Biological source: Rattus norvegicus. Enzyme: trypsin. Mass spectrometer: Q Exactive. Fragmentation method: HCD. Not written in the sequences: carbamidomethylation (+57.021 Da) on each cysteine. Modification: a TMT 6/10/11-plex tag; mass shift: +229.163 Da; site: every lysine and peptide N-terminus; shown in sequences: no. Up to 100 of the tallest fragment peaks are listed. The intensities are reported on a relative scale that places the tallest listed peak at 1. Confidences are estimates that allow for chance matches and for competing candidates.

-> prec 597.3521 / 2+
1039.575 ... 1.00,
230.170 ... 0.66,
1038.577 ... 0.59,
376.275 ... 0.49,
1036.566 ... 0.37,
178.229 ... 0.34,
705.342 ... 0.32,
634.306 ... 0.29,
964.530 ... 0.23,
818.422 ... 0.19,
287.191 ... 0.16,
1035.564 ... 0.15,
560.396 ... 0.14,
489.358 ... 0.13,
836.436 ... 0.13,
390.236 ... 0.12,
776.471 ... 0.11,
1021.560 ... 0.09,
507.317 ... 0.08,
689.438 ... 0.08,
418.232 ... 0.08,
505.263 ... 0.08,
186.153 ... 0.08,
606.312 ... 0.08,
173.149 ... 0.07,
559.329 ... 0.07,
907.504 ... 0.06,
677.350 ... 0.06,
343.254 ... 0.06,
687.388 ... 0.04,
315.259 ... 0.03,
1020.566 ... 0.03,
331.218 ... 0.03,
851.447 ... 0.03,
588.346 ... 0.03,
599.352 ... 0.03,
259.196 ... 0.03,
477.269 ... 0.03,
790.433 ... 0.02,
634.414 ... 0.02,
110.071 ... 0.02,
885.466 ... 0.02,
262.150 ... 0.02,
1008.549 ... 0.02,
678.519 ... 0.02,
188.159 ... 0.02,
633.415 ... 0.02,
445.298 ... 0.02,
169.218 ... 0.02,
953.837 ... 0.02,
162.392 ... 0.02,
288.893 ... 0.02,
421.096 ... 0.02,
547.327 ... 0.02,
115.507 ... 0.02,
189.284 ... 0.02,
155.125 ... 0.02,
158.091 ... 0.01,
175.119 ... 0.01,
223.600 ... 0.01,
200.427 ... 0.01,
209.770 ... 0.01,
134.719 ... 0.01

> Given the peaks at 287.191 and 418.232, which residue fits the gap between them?
They sit 131.041 apart, and that matches methionine (M) (residue mass 131.040).

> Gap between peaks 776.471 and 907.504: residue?
The two peaks differ by 131.033; this matches methionine (M), residue mass 131.040.

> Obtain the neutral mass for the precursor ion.
A neutral mass of 1192.690 Da follows from (m/z − 1.00728) × 2.

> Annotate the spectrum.
ion	m/z
y_1 +K	376.28
y_2 +L	489.36
y_3 +A	560.40
y_4 +E	689.44
y_5 +S	776.47
y_6 +M	907.50
b_1 +G	287.19
b_2 +M	418.23
b_3 +S	505.26
b_4 +E	634.31
b_5 +A	705.34
b_6 +L	818.42
a_1	259.20
a_2	390.24
a_3	477.27
a_4	606.31
a_5	677.35
a_6	790.43
prec-H2O++	588.35
whole tag	230.17

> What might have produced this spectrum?
GMSEALK
Probability correct: 0.99